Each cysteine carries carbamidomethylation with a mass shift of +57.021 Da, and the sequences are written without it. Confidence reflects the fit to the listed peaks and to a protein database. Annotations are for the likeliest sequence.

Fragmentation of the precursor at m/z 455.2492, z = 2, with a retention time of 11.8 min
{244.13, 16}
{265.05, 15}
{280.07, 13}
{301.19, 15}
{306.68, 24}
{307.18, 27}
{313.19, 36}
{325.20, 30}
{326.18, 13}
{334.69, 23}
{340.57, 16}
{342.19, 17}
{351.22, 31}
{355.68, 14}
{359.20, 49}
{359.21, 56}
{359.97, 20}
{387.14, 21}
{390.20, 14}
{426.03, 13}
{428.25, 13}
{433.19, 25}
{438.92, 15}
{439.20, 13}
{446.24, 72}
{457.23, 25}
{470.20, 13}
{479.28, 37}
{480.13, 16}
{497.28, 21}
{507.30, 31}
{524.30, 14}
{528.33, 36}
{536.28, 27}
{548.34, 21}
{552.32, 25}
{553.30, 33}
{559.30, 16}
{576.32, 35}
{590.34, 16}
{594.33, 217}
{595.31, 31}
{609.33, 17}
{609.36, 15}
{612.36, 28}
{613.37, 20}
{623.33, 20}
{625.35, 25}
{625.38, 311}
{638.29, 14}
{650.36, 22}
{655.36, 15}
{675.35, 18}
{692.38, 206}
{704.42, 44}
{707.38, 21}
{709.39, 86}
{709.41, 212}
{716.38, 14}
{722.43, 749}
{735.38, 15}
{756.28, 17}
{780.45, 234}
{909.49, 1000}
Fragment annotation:
359.21  y(3)+
612.36  y(5)+
306.68  y(5)++
709.41  y(6)+
780.45  y(7)+
735.38  b(7)+
692.38  y(6)-NH3+
707.38  a(7)+
446.24  p-H2O++
909.49  p+
Leading candidate: EAPPRPSR (prob. 0.98)
Theoretical neutral mass: 908.4828 Da
Share of listed intensity explained: 43%
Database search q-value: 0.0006
Taxon: Caulobacter vibrioides
Precursor neutral mass: 908.484 Da
Order taken from the database: P4-R5, P6-S7
Likely co-fragmented peptide: GEPPRAPGK (2+, m/z 454.75): y(3)+ 301.19, y(5)+ 528.33, y(6)+ 625.38, y(7)+ 722.43

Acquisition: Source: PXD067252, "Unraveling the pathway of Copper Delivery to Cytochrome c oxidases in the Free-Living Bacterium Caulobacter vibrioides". Origin (species): Caulobacter vibrioides NA1000. Recorded for this sample: strain: NA1000; material: whole cells. Proteolysis: trypsin. Spectra were acquired on timsTOF Pro.